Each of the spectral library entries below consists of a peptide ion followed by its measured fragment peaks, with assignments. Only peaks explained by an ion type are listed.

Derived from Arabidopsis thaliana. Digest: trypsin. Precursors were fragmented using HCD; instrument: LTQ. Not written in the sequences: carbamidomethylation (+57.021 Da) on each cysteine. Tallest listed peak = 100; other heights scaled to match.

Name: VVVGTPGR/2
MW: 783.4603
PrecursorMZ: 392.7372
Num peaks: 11
112.0869 6 immonium R-NH3
158.0920 13 y1-NH3
171.1490 95 a2
175.1187 71 y1
199.1437 52 b2
312.1659 12 y3-NH3
329.1898 11 y3
469.2507 7 y5-H2O
487.2617 39 y5
586.3303 100 y6
685.3962 5 y7
Certainty: strong